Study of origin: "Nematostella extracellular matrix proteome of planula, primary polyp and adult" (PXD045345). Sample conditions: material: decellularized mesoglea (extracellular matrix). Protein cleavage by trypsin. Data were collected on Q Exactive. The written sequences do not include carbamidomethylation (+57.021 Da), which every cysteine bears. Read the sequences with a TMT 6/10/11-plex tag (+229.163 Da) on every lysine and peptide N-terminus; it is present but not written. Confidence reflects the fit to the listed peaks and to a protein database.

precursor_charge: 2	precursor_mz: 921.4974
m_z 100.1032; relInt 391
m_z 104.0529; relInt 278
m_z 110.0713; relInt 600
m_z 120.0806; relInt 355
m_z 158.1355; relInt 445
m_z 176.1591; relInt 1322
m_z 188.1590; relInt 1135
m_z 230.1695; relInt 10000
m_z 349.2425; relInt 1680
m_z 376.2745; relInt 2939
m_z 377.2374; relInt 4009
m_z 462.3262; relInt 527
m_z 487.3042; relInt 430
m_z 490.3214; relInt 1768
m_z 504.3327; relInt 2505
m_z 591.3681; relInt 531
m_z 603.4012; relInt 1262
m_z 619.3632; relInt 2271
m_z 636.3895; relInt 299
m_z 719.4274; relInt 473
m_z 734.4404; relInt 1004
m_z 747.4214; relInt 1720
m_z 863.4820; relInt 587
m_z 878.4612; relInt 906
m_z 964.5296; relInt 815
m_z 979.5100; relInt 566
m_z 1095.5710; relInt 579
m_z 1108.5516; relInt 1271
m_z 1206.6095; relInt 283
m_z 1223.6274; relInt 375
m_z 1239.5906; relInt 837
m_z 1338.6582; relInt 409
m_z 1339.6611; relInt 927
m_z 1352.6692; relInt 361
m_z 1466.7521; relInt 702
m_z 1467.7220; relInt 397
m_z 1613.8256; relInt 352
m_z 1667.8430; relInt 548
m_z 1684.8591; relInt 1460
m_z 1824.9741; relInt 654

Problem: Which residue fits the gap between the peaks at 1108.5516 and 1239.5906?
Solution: The gap equals 131.0390 and corresponds to methionine (M), which has a residue mass of 131.0405.

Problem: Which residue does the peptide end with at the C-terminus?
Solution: K (lysine).

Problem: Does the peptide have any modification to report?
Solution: No.

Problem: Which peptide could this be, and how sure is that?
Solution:
#1 FLEQMTEMVQK (almost certain)

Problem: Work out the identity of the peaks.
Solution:
| m/z | ion |
|---|---|
| 104.0529 | Imm-M |
| 120.0806 | Imm-F |
| 230.1695 | cleaved tag |
| 349.2425 | a1 |
| 376.2745 | y1 |
| 377.2374 | b1 |
| 462.3262 | a2 |
| 487.3042 | y2-NH3 |
| 490.3214 | b2 |
| 504.3327 | y2 |
| 591.3681 | a3 |
| 603.4012 | y3 |
| 619.3632 | b3 |
| 719.4274 | a4 |
| 734.4404 | y4 |
| 747.4214 | b4 |
| 863.4820 | y5 |
| 878.4612 | b5 |
| 964.5296 | y6 |
| 979.5100 | b6 |
| 1095.5710 | y7 |
| 1108.5516 | b7 |
| 1206.6095 | y8-NH3 |
| 1223.6274 | y8 |
| 1239.5906 | b8 |
| 1338.6582 | b9 |
| 1352.6692 | y9 |

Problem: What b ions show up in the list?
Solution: b1, b2, b3, b4, b5, b6, b7, b8 and b9.

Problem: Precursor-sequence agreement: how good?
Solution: Since the calculated m/z is 921.4989, the error works out to -1.6 ppm.

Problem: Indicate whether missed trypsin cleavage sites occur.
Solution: No site was missed.